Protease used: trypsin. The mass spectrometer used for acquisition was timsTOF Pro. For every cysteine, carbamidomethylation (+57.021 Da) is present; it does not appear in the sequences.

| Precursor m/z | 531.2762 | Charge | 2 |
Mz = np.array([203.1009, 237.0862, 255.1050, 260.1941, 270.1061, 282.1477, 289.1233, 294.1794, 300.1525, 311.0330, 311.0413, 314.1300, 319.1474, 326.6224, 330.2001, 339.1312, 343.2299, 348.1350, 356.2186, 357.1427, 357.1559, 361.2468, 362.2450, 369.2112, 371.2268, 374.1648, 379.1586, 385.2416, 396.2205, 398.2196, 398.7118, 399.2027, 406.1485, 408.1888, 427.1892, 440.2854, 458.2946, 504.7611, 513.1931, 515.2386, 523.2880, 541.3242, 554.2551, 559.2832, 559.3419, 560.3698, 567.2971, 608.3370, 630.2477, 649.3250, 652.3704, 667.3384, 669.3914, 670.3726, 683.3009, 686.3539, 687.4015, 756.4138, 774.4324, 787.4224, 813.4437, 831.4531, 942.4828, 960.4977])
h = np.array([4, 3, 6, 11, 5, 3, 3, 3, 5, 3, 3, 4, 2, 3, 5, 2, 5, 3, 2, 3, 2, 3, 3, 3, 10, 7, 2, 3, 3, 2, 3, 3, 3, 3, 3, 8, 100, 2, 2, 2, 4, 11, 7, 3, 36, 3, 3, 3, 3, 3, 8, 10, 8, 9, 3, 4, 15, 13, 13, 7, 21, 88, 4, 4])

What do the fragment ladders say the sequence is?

Precursor (2+) at m/z 531.2762: neutral mass 1060.538 Da.

y ions in order from the C-terminus, measured from water plus a proton (19.018):
y2 260.1941: +241.1763 = tentatively K + L/I, order unknown
y3 361.2468: +101.0527 = T
y4 458.2946: +97.0478 = P
y5 559.3419: +101.0473 = T
y6 687.4015: +128.0596 = Q
y7 774.4324: +87.0309 = S
y8 831.4531: +57.0207 = G
y9 960.4977: +129.0446 = E
The last y ion falls 101.05 short of MH+, which corresponds to T

From these steps alone: TEGSQTPT[241.1763].

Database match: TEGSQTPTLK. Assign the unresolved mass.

241.1763 Da is LK, whose residues add up to 241.179.
Whole peptide: calculated 1060.540 Da, measured 1060.538.

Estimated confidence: near certain
Peaks accounted for:
a2	203.1009
y2	260.1941
b3-18	270.1061
int TPT	300.1525
y3-18	343.2299
b4-18	357.1427
y3	361.2468
int GSQT	374.1648
y4-18	440.2854
y4	458.2946
y5	559.3419
y6-18	669.3914
y6-17	670.3726
b7-18	683.3009
y6	687.4015
y7	774.4324
y8-18	813.4437
y8	831.4531
y9-18	942.4828
y9	960.4977